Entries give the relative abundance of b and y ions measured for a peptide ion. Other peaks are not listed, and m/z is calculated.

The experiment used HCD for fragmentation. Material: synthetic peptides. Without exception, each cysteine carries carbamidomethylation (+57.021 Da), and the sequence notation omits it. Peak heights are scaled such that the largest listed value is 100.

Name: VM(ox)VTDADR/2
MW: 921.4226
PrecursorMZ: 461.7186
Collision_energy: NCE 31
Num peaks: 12
175.12 27 y1
247.11 47 b2
289.13 1 y5 2+
290.15 2 y2
346.18 6 b3
361.18 23 y3
412.18 13 y7 2+
447.23 2 b4
476.21 12 y4
577.26 54 y5
676.33 100 y6
823.36 12 y7

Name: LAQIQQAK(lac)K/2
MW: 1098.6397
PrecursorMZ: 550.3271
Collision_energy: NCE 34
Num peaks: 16
147.11 31 y1
185.13 53 b2
313.19 78 b3
337.70 4 y5 2+
347.23 50 y2
394.24 3 y6 2+
418.27 52 y3
426.27 4 b4
458.27 4 y7 2+
546.32 54 y4
554.33 3 b5
674.38 79 y5
753.43 4 b7
787.47 100 y6
915.53 51 y7
986.56 46 y8

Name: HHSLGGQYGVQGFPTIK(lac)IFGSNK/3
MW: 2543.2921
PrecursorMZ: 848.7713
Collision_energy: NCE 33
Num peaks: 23
147.11 34 y1
275.13 14 b2
359.17 19 b7 2+
405.21 23 y4
440.71 13 b8 2+
469.22 62 b9 2+
518.75 10 b10 2+
552.28 36 y5
582.78 9 b11 2+
588.83 31 y10 2+
589.28 13 b6
611.29 31 b12 2+
665.36 23 y6
717.34 26 b7
865.48 26 y7
880.41 18 b8
937.43 55 b9
1036.50 53 b10
1079.61 12 y9
1176.66 100 y10
1221.58 14 b12
1368.64 13 b13
1380.75 25 y12

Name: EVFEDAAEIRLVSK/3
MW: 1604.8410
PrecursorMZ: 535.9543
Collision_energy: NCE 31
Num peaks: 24
147.11 38 y1
229.12 23 b2
234.14 57 y2
301.70 1 y5 2+
333.21 7 y3
358.24 7 y6 2+
376.19 3 b3
422.77 13 y7 2+
446.30 3 y4
458.28 17 y8 2+
493.80 41 y9 2+
505.23 1 b4
551.32 100 y10 2+
602.40 12 y5
615.84 76 y11 2+
637.32 1 b11 2+
689.37 57 y12 2+
691.29 1 b6
715.48 16 y6
738.91 1 y13 2+
844.53 25 y7
915.56 12 y8
986.60 10 y9
1101.63 10 y10